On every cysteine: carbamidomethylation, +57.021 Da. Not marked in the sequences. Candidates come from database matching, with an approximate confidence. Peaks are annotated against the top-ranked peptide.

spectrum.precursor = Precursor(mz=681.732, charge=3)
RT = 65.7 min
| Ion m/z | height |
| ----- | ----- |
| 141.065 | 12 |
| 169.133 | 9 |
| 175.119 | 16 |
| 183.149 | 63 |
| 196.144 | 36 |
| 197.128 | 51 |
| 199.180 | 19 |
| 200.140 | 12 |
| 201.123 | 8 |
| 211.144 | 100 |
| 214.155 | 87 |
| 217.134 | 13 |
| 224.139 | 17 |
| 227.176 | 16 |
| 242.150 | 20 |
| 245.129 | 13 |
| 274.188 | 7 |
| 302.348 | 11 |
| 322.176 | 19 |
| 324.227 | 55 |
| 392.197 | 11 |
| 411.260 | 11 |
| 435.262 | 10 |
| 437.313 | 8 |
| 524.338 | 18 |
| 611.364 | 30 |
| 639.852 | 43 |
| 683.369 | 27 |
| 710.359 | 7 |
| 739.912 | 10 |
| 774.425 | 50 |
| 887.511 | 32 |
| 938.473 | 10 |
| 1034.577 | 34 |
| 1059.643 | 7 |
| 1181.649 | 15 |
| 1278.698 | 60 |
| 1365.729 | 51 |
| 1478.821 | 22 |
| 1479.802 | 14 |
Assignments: int. LP at 211.144, a2 at 214.155, int. LP-28 at 183.149, y10 at 1278.698, int. LPL at 324.227, y11 at 1365.729, y6 at 774.425, y10^2 at 639.852, y8 at 1034.577, y7 at 887.511, y5 at 611.364, y11^2 at 683.369, y12 at 1478.821, b2 at 242.150, b3-17 at 322.176, int. LI-28 at 199.180, b2-18 at 224.139, int. LI at 227.176, y1 at 175.119, y9 at 1181.649, int. PF-28 at 217.134, int. PF at 245.129, int. IISP at 411.260, int. PFF at 392.197, b4-17 at 435.262, y12^2 at 739.912, int. IS at 201.123, int. LPLI at 437.313, y2 at 274.188
Interpretation: QLPLIISPFFLYSHIVR
Confidence in the match: 0.99
PTMs: none | Formula: C101H155N23O22 | Share of listed intensity explained: 82% | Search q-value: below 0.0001

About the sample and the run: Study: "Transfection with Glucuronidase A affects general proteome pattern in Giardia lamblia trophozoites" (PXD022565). Biological source: Giardia duodenalis assemblage B. enzyme=trypsin. Acquired on Q Exactive HF with HCD.